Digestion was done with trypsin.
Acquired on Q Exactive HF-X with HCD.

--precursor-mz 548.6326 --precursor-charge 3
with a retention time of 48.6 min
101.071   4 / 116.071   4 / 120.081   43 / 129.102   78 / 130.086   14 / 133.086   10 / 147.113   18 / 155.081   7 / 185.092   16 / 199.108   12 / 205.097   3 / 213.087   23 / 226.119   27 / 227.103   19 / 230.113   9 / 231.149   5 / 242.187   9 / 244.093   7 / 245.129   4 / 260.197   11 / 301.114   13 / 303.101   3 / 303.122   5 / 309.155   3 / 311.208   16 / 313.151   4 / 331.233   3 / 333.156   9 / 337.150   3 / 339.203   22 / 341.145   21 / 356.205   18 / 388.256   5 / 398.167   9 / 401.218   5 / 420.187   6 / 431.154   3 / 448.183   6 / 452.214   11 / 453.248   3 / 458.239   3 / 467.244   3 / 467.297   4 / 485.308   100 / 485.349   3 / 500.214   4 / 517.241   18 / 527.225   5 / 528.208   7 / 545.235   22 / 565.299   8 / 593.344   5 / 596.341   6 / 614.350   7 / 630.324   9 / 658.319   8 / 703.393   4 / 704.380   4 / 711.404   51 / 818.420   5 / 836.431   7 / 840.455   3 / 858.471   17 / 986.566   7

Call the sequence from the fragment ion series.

The neutral mass of the precursor (m/z 548.6326, 3+) is 1642.876 Da.

y series, read from the C-terminus, starting from water plus a proton (19.018):
y1 147.113: +128.095 = K
y2 260.197: +113.084 = L/I
y3 331.233: +71.036 = A
y4 388.256: +57.023 = G
y5 485.308: +97.052 = P
y6 614.350: +129.042 = E
y7 711.404: +97.054 = P
y8 858.471: +147.067 = F
y9 986.566: +128.095 = K
Whole peptide (MH+) minus the last y ion: 657.32 = a gap (residues unknown)

We read the b series from the N-terminus, starting from a proton (1.007):
b2 213.087: +212.080 = a gap that could be D + P
b3 341.145: +128.058 = Q
b4 398.167: +57.022 = G
b5 545.235: +147.068 = F
b6 658.319: +113.084 = L/I

Result: [212.080 Da]QGFLKFPEPGALK, incomplete where a mass is shown. Mass does not tell L from I, so L stands for either.

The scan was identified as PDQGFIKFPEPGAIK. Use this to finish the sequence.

PD accounts for the 212.080 gap (calc. 212.080).
Peptide mass: 1642.872 Da (calculated).

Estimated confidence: 0.99
Annotated peaks: 147.113: y1 +K | 260.197: y2 +I | 331.233: y3 +A | 388.256: y4 +G | 485.308: y5 +P | 614.350: y6 +E | 711.404: y7 +P | 356.205: y7^2 | 858.471: y8 +F | 986.566: y9 +K | 213.087: b2 +PD | 341.145: b3 +Q | 398.167: b4 +G | 545.235: b5 +F | 658.319: b6 +I | 467.244: b8^2 +KF | 129.102: y1-H2O | 130.086: y1-NH3 | 242.187: y2-H2O | 596.341: y6-H2O | 840.455: y8-H2O | 527.225: b5-H2O | 528.208: b5-NH3 | 458.239: b8-H2O^2 | 185.092: a2 | 313.151: a3 | 517.241: a5 | 630.324: a6 | 155.081: internal PG | 199.108: internal PE-CO | 205.097: internal GF | 226.119: internal PGA | 227.103: internal PE | 244.093: internal DQ | 245.129: internal FP | 301.114: internal DQG | 333.156: internal QGF | 339.203: internal PGAI | 448.183: internal DQGF | 452.214: internal PEPGA | 565.299: internal PEPGAI | 101.071: immonium Q | 120.081: immonium F